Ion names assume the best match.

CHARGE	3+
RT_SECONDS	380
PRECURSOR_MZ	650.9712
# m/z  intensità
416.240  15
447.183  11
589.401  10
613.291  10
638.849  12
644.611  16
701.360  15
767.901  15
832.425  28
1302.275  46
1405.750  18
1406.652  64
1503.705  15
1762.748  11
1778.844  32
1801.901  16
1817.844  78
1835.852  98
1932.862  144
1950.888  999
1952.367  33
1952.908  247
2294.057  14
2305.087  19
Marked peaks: [(416.24, "y7 2+"), (447.18, "y4"), (767.90, "y14 2+"), (832.43, "y15 2+"), (1778.84, "y16"), (1817.84, "b17"), (1835.85, "y17"), (1950.89, "precursor")]
Interpretation: DGDEKTGNSESKKKPCLD 90%
Elemental formula: C78H131N23O33S
Calculated mass: 1949.9000 Da
Precursor error: -4.2 ppm
Explained intensity: 65%
Protein match: Microtubule-associated protein 4 (Map4, P27546)
Species: Mus musculus
Observed mass: 1949.892 Da
Order not fixed by the main ion series: K5-S11, P15-L17

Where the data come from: Origin (species): Mus musculus. Protease: none. Spectra were acquired on timsTOF Pro.